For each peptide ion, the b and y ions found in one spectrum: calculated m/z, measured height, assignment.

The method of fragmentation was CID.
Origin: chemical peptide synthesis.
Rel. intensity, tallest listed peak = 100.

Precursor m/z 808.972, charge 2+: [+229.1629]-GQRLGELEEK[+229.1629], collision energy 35
376.276 [75] [y1]  505.318 [75] [y2]  556.817 [17] [b8++]  571.351 [33] [b3]  601.851 [8] [y8++]  621.338 [42] [b9++]  634.361 [17] [y3]  665.880 [8] [y9++]
684.435 [83] [b4]  741.457 [17] [b5]  747.445 [100] [y4]  870.500 [83] [b6]  933.509 [58] [y6]  983.584 [17] [b7]  1046.593 [50] [y7]  1112.626 [83] [b8]
1241.669 [83] [b9]

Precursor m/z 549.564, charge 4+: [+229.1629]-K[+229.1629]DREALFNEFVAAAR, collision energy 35
175.119 [2] [y1]  244.153 [2] [y5++]  246.156 [2] [y2]  317.193 [7] [y3]  317.687 [2] [y6++]  351.731 [2] [b2++]  353.550 [1] [b5+++]  382.208 [1] [y7++]
388.230 [43] [y4]  391.245 [3] [b6+++]  440.268 [5] [b7+++]  478.282 [26] [b8+++]  487.299 [34] [y5]  512.764 [4] [y9++]  521.296 [100] [b9+++]  529.822 [3] [b5++]
536.943 [3] [y14+++]  570.319 [49] [b10+++]  586.364 [4] [b6++]  587.428 [1] [b1]  603.342 [13] [b11+++]  627.021 [9] [b12+++]  634.367 [18] [y6]  650.700 [4] [b13+++]
659.898 [9] [b7++]  674.379 [2] [b14+++]  716.919 [13] [b8++]  747.397 [3] [y13++]  763.410 [4] [y7]  781.441 [53] [b9++]  854.975 [31] [b10++]  877.453 [1] [y8]
904.509 [2] [b11++]

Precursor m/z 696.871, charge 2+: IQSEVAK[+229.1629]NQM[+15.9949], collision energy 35
242.150 [16] [b2]  294.112 [10] [y2]  329.182 [5] [b3]  408.155 [35] [y3]  418.729 [6] [y5++]  458.225 [8] [b4]  468.263 [8] [y6++]  493.298 [7] [b7++]
532.784 [5] [y7++]  550.319 [11] [b8++]  557.293 [19] [b5]  576.300 [50] [y8++]  614.348 [67] [b9++]  628.330 [15] [b6]  640.329 [16] [y9++]  765.413 [64] [y4]
836.450 [100] [y5]  935.518 [37] [y6]  985.588 [95] [b7]  1064.561 [12] [y7]  1099.631 [34] [b8]  1151.593 [54] [y8]  1227.689 [7] [b9]

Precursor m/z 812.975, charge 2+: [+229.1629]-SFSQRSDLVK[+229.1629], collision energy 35
376.276 [15] [y1]  473.798 [5] [y6++]  475.344 [3] [y2]  519.264 [2] [b7++]  551.303 [2] [b3]  575.806 [2] [b8++]  581.343 [4] [y8++]  588.428 [27] [y3]
625.341 [5] [b9++]  654.877 [4] [y9++]  679.361 [4] [b4]  703.455 [1] [y4]  790.487 [100] [y5]  1037.521 [21] [b7]  1150.605 [2] [b8]  1161.679 [1] [y8]
1249.674 [14] [b9]  1308.747 [1] [y9]

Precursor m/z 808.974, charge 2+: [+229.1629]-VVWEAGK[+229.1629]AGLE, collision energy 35
329.239 [38] [b1]  389.203 [1] [y4]  428.307 [43] [b2]  614.386 [100] [b3]  650.395 [52] [b8++]  678.906 [80] [b9++]  735.448 [88] [b10++]  743.429 [69] [b4]
746.461 [11] [y5]  803.482 [1] [y6]  814.466 [9] [b5]  871.488 [9] [b6]  874.520 [68] [y7]  1003.562 [40] [y8]  1189.641 [70] [y9]  1228.745 [2] [b7]
1288.710 [69] [y10]  1299.782 [1] [b8]

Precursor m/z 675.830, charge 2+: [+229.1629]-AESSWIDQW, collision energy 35
205.097 [6] [y1]  301.207 [2] [b1]  333.156 [7] [y2]  430.250 [8] [b2]  448.183 [25] [y3]  517.282 [11] [b3]  561.267 [23] [y4]  604.314 [20] [b4]
747.346 [7] [y5]  790.393 [60] [b5]  834.378 [3] [y6]  903.477 [100] [b6]  921.410 [2] [y7]  1018.504 [22] [b7]  1050.453 [1] [y8]  1146.563 [41] [b8]

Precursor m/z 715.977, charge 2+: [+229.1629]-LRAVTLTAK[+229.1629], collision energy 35
331.226 [8] [y4++]  335.234 [1] [b4++]  343.254 [12] [b1]  376.276 [100] [y1]  385.758 [3] [b5++]  431.284 [3] [y6++]  447.313 [33] [y2]  492.824 [5] [b7++]
499.355 [32] [b2]  528.342 [8] [b8++]  544.853 [32] [y8++]  548.361 [44] [y3]  570.393 [12] [b3]  661.445 [20] [y4]  669.461 [16] [b4]  762.492 [40] [y5]
770.509 [6] [b5]  861.561 [32] [y6]  883.593 [16] [b6]  932.598 [72] [y7]  984.640 [14] [b7]  1055.677 [39] [b8]  1088.699 [8] [y8]